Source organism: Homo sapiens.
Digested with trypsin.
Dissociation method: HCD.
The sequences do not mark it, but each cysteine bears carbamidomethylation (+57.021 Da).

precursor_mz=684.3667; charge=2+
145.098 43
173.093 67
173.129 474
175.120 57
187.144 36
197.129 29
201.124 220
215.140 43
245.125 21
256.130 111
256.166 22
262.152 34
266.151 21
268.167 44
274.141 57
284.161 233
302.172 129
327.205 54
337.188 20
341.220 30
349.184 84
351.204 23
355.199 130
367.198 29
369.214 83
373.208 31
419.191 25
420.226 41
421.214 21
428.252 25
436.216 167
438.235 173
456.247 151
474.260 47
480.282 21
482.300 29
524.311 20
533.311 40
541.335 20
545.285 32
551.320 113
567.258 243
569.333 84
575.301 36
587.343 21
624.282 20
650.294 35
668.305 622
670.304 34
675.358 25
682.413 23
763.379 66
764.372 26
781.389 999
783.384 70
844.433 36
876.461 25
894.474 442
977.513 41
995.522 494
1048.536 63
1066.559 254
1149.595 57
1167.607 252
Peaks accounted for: 145.098 [int. TA-CO] | 173.093 [int. TA] | 173.129 [a2] | 175.120 [y1] | 187.144 [int. LT-CO] | 197.129 [int. LT-H2O] | 201.124 [b2] | 215.140 [int. LT] | 245.125 [y2-NH3] | 256.130 [int. TAT-H2O] | 262.152 [y2] | 274.141 [int. TAT] | 284.161 [b3-H2O] | 302.172 [b3] | 349.184 [y3] | 355.199 [b4-H2O] | 373.208 [b4] | 419.191 [y4-NH3] | 436.216 [y4] | 456.247 [b5-H2O] | 474.260 [b5] | 567.258 [y5] | 569.333 [b6-H2O] | 575.301 [y11-H2O++] | 587.343 [b6] | 650.294 [y6-H2O] | 668.305 [y6] | 675.358 [parent-H2O++] | 682.413 [b7-H2O] | 763.379 [y7-H2O] | 781.389 [y7] | 876.461 [y8-H2O] | 894.474 [y8] | 977.513 [y9-H2O] | 995.522 [y9] | 1066.559 [y10] | 1149.595 [y11-H2O] | 1167.607 [y11]
Shortlist:
* SLTATILTMSSSR (99%)
Chemical formula: C56H102N16O21S
Error: +4.6 ppm
Intensity explained: 84%
Precursor neutral mass: 1366.719 Da